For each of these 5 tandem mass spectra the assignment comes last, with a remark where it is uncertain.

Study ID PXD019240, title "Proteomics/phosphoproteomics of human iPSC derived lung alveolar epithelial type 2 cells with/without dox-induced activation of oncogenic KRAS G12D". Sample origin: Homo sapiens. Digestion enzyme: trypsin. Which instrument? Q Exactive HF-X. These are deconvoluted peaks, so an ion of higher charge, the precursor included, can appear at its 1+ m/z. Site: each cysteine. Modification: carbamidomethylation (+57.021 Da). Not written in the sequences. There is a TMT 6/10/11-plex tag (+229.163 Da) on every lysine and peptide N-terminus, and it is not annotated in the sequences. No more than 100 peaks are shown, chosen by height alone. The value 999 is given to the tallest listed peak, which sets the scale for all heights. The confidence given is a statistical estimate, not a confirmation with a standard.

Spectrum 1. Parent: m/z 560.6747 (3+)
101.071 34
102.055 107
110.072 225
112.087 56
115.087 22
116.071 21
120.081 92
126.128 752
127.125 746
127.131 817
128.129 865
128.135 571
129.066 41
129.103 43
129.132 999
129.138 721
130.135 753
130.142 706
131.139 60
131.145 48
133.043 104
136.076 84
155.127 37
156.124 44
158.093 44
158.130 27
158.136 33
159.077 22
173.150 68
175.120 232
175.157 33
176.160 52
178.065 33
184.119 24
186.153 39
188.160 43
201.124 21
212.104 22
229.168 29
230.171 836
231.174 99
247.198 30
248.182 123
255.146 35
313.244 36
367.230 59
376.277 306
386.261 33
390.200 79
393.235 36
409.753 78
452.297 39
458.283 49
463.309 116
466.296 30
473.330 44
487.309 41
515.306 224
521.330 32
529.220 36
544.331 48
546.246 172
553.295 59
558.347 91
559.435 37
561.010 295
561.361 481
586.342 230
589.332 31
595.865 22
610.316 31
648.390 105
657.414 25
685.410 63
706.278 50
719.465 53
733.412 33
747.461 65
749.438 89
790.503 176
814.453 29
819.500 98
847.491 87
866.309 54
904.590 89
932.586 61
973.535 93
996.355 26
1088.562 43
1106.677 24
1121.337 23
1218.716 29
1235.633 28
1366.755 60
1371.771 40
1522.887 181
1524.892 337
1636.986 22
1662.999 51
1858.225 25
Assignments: Imm-Q (101.071) | reporter ion (126.128) | reporter ion (127.125) | reporter ion (127.131) | reporter ion (128.129) | reporter ion (128.135) | reporter ion (129.132) | reporter ion (129.138) | reporter ion (130.135) | reporter ion (130.142) | reporter ion (131.139) | reporter ion (131.145) | Imm-C(cam) (133.043) | whole tag (230.171) | whole tag isotope (231.174) | y1 (376.277) | b3^2 (409.753) | y7-H2O^2 (458.283) | y2 (463.309) | b4^2 (466.296) | y4 (648.390) | a2 (719.465) | b2 (747.461) | y5 (749.438) | a3 (790.503)
Assignment: KCALTGQSK
Estimated probability: 0.98
Not ruled out: none found
PTMs: only the fixed ones
Calculated mass: 1679.0009 Da
Matched intensity: 63%
Precursor neutral mass: 1679.002 Da

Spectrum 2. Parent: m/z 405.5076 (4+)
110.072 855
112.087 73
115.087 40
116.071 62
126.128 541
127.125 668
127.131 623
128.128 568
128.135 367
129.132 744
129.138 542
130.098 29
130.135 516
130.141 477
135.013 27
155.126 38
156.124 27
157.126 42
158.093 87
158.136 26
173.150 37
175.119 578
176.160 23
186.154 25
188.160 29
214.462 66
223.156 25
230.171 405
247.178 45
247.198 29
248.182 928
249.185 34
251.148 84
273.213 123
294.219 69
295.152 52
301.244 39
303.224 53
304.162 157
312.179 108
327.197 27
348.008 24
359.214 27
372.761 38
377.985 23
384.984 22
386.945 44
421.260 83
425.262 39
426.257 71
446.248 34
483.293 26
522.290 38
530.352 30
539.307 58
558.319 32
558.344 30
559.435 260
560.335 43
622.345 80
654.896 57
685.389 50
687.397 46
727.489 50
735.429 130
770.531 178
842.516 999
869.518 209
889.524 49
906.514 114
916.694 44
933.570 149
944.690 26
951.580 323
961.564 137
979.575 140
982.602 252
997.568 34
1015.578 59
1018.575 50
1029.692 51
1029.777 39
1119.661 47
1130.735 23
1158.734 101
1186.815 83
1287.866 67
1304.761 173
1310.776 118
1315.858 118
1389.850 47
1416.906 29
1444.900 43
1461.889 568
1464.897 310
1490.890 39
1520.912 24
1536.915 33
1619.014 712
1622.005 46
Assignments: Imm-R-NH3 (112.087) | reporter ion (126.128) | reporter ion (127.125) | reporter ion (127.131) | reporter ion (128.128) | reporter ion (128.135) | reporter ion (129.132) | reporter ion (129.138) | reporter ion (130.135) | reporter ion (130.141) | y1-NH3 (158.093) | y1 (175.119) | whole tag (230.171) | b1^2 (294.219) | y2 (304.162) | a1 (559.435) | a2 (916.694) | b2 (944.690) | a3 (1029.777) | b4 (1186.815) | a5 (1287.866) | b5 (1315.858) | a6 (1416.906) | b6 (1444.900) | parent (1619.014)
Assignment: KKLEEER
Estimated probability: 0.55
Not ruled out: KKIEEER 0.30
I/L variants: identical fragment masses.
Precursor neutral mass: 1618.001 Da

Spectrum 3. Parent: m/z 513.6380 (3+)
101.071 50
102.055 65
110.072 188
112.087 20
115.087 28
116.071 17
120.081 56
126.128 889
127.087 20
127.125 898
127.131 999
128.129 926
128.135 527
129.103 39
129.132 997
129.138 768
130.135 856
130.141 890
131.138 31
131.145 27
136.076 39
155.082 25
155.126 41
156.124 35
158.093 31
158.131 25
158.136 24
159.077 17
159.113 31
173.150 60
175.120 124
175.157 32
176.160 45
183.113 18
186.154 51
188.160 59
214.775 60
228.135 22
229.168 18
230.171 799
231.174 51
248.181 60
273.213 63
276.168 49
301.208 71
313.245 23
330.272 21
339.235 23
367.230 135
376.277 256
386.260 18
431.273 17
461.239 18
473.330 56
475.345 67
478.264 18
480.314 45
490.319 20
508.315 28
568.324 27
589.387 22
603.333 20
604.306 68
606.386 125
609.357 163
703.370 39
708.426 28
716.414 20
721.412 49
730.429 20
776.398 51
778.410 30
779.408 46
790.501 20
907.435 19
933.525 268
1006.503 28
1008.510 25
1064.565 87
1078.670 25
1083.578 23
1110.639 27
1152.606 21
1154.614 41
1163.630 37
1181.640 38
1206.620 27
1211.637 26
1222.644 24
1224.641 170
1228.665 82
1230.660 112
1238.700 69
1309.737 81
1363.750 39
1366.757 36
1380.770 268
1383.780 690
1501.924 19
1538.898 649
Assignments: reporter ion (126.128) | reporter ion (127.125) | reporter ion (127.131) | reporter ion (128.129) | reporter ion (128.135) | reporter ion (129.132) | reporter ion (129.138) | reporter ion (130.135) | reporter ion (130.141) | reporter ion (131.138) | reporter ion (131.145) | whole tag (230.171) | whole tag isotope (231.174) | a1 (273.213) | b1 (301.208) | y1 (376.277) | b2 (461.239) | y2 (475.345) | y3 (606.386) | y4 (721.412) | a3 (790.501) | b4 (933.525) | b5 (1064.565) | y5 (1078.670) | b6 (1163.630) | y6 (1238.700) | parent (1538.898)
Assignment: ACKDMVK
Estimated probability: 0.99
Not ruled out: none found
PTMs: only the fixed ones
Calculated mass: 1537.8929 Da
Matched intensity: 72%
Precursor neutral mass: 1537.892 Da

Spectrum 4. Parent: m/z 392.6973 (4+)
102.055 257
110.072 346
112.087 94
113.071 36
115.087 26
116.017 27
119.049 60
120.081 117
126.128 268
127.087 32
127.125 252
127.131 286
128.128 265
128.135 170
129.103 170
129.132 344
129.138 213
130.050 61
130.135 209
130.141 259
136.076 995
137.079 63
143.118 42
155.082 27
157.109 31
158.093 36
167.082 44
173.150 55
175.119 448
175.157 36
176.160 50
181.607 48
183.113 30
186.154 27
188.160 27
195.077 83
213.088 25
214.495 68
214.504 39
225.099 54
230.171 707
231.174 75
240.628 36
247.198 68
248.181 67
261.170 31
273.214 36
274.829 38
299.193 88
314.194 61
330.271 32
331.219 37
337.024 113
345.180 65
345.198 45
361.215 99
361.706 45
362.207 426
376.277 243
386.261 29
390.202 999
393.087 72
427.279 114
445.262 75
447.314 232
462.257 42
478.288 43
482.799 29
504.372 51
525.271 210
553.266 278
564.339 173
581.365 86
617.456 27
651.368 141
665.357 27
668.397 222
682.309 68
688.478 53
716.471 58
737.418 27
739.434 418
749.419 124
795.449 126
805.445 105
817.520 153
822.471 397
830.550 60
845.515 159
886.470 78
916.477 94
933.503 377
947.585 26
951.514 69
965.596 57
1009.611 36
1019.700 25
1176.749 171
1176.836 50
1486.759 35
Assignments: Imm-E (102.055) | Imm-H (110.072) | Imm-R-NH3 (112.087) | reporter ion (126.128) | reporter ion (127.125) | reporter ion (127.131) | reporter ion (128.128) | reporter ion (128.135) | reporter ion (129.132) | reporter ion (129.138) | reporter ion (130.135) | reporter ion (130.141) | Imm-Y (136.076) | Imm-Y isotope (137.079) | y1-H2O (157.109) | y1-NH3 (158.093) | y1 (175.119) | SH internal (225.099) | whole tag (230.171) | whole tag isotope (231.174) | y2-NH3 (314.194) | y2 (331.219) | y6-H2O^2 (361.215) | y6-NH3^2 (361.706) | a1 (362.207) | b1 (390.202) | y3-NH3 (427.279) | a2 (525.271) | b2 (553.266) | y4-NH3 (564.339) | y4 (581.365) | y5-NH3 (651.368) | y5 (668.397) | b3 (682.309) | y6 (739.434) | y7-CH4SO (822.471) | y7 (886.470) | y8-CH4SO (951.514)
Assignment: CYEM(ox)ASHLRR
Estimated probability: 0.99
Not ruled out: none found
PTMs: oxidation on M4
Calculated mass: 1566.7598 Da
Matched intensity: 68%
Precursor neutral mass: 1566.760 Da

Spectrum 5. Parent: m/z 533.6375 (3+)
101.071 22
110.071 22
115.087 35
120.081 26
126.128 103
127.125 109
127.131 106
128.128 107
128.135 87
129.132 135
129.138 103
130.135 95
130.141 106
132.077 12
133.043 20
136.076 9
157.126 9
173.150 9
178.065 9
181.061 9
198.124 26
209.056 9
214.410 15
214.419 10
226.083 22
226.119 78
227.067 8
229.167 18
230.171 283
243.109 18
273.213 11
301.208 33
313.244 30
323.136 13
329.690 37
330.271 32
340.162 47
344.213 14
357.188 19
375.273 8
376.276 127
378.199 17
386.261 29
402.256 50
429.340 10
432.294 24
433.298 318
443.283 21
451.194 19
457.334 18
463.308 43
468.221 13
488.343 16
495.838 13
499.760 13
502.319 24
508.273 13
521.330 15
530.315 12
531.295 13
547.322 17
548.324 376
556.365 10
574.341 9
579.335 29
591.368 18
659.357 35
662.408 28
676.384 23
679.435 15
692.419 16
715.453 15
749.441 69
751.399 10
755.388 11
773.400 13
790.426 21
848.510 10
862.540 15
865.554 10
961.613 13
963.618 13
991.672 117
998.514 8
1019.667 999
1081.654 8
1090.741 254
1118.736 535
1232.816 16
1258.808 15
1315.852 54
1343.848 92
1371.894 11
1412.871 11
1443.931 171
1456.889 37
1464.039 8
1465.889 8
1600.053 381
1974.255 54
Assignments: Imm-Q (101.071) | reporter ion (126.128) | reporter ion (127.125) | reporter ion (127.131) | reporter ion (128.128) | reporter ion (128.135) | reporter ion (129.132) | reporter ion (129.138) | reporter ion (130.135) | reporter ion (130.141) | Imm-C(cam) (133.043) | Imm-Y (136.076) | whole tag (230.171) | y1 (376.276) | y2 (463.308) | y3-NH3 (574.341) | b3 (579.335) | y3 (591.368) | b4 (692.419) | b5 (749.441) | y4 (751.399) | b6 (848.510)
Assignment: VSYIGVCQSK
Estimated probability: 0.90
Not ruled out: none found
PTMs: only the fixed ones
Calculated mass: 1597.8904 Da
Matched intensity: 26%
Precursor neutral mass: 1597.891 Da